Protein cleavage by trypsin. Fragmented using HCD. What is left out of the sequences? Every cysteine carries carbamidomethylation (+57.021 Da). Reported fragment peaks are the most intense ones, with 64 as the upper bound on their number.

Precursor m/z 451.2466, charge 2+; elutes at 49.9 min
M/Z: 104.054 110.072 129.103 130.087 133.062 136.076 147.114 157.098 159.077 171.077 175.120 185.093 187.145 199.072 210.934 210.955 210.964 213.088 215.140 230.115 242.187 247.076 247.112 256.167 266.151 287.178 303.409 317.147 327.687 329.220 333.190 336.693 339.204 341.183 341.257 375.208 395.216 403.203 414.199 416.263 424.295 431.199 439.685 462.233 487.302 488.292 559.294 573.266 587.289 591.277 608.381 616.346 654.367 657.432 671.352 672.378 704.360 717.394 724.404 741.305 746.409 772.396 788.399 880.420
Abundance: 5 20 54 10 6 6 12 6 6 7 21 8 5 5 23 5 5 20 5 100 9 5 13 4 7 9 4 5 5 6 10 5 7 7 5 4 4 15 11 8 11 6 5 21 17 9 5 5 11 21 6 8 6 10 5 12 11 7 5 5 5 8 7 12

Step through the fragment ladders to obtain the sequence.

Since the precursor at m/z 451.2466 has charge 2+, its neutral mass is 900.479 Da.

y series (read from the C-terminus; start 19.018, water plus a proton):
y1 133.062: +114.044 = N
y2 230.115: +97.053 = P
y3 317.147: +87.032 = S
y4 414.199: +97.052 = P
y? 788.399: +374.200 = an unread stretch
From the final y ion to the full peptide (MH+): 113.09 = L/I

b series, read from the N-terminus, beginning at a proton (1.007):
b2 242.187: +241.180 = a gap that may be K + L/I (this step gives no order)
b3 341.257: +99.070 = V
b4 488.292: +147.035 = M(+15.99)
b6 672.378: +184.086 = a gap that may be P + S (this step gives no order)
Taking water and the last b ion from MH+ leaves 211.10 = a gap that may be N + P (this step gives no order)

Across the two ladders, b 242.187 to the complement of y 788.399: 128.09 = K

The spectrum is assigned to IKVM(+15.99)PSPN, calculated mass 900.474 Da. The ladders do not distinguish L from I.

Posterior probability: 99%
Fragment annotation:
m/z 104.054: imm(M)
m/z 133.062: y1
m/z 213.088: y2-NH3
m/z 230.115: y2
m/z 242.187: b2
m/z 317.147: y3
m/z 327.687: b6-H2O^2+
m/z 336.693: b6^2+
m/z 341.257: b3
m/z 375.208: internal-KVM(+15.99)
m/z 414.199: y4
m/z 424.295: b4-CH4SO
m/z 431.199: internal-VM(+15.99)PS
m/z 488.292: b4
m/z 608.381: b6-CH4SO
m/z 654.367: b6-H2O
m/z 672.378: b6
m/z 724.404: y7-CH4SO
m/z 788.399: y7